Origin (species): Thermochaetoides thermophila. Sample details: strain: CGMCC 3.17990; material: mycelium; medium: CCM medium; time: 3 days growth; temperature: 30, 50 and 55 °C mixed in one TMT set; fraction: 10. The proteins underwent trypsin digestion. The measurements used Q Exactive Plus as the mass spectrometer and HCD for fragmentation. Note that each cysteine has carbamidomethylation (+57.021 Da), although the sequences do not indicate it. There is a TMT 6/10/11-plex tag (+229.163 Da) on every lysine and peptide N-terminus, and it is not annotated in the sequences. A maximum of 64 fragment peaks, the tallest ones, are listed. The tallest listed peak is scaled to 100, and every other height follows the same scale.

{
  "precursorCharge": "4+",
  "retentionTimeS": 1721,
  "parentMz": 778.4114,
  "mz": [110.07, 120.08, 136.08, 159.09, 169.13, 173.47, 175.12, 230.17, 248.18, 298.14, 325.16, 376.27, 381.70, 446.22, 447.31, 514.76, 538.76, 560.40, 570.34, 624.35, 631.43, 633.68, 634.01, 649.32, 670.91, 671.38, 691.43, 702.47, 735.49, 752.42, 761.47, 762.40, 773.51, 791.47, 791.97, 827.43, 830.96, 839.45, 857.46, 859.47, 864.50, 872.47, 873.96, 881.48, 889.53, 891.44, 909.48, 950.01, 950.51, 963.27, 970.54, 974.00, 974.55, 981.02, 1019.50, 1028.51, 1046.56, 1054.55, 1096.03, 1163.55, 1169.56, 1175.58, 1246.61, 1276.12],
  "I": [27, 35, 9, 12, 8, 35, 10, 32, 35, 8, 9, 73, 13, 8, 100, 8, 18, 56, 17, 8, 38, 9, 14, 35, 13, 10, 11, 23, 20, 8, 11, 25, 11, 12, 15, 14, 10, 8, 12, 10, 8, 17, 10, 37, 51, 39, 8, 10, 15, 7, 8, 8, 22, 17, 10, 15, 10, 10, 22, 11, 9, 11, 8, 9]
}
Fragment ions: 376.27 [y1], 447.31 [y2], 560.40 [y3], 631.43 [y4], 702.47 [y5], 773.51 [y6], 974.55 [y14^2+], 1046.56 [y16^2+], 649.32 [b4], 762.40 [b5], 891.44 [b6], 1019.50 [b7], 1163.55 [b9], 873.96 [b12^2+], 909.48 [b13^2+], 974.00 [b14^2+], 1096.03 [b16^2+], 1169.56 [b17^2+], 1276.12 [b20^2+], 120.08 [imm(F)], 230.17 [intact tag]
Match: ASM(ox)NLEQGSPEKAEEDFAAALAK (firm, 99%)
PTMs: oxidation on M3
Elemental formula: C126[13C]12H223N30[15N]3O45S
Calculated monoisotopic mass: 3109.6210 Da
Error: -1.5 ppm
Explained intensity: 49%
Bond coverage: 15 of 22
Species: Chaetomium thermophilum